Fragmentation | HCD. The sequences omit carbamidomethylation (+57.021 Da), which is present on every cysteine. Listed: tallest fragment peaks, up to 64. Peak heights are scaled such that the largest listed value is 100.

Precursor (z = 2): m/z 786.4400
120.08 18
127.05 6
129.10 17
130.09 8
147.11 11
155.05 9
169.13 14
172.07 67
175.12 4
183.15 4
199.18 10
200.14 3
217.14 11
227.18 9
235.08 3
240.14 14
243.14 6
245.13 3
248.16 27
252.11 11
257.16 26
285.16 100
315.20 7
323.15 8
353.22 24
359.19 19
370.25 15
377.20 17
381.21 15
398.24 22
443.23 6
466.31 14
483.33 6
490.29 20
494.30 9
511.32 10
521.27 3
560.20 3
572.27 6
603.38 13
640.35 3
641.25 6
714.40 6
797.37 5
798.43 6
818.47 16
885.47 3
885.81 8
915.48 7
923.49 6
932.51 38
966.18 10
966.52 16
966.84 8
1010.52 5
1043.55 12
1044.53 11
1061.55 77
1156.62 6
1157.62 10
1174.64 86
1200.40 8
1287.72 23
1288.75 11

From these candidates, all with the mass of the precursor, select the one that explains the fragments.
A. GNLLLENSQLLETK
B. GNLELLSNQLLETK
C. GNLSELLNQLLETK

Answer: A
Matches among the b and y ions: 14 for A, 9 for B and 8 for C.

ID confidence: secure, 99%
Identified fragments: 129.10 (y1-H2O) | 130.09 (y1-NH3) | 147.11 (y1) | 155.05 (b2-NH3) | 172.07 (b2) | 199.18 (int(LL-CO)) | 227.18 (int(LL)) | 243.14 (int(LE)) | 248.16 (y2) | 257.16 (a3) | 285.16 (b3) | 359.19 (y3-H2O) | 370.25 (a4) | 377.20 (y3) | 381.21 (b4-NH3) | 398.24 (b4) | 443.23 (int(NSQL)) | 483.33 (a5) | 490.29 (y4) | 494.30 (b5-NH3) | 511.32 (b5) | 603.38 (y5) | 714.40 (y6-NH3) | 818.47 (y7) | 915.48 (y8-NH3) | 932.51 (y8) | 1043.55 (y9-H2O) | 1044.53 (y9-NH3) | 1061.55 (y9) | 1156.62 (y10-H2O) | 1157.62 (y10-NH3) | 1174.64 (y10) | 1287.72 (y11)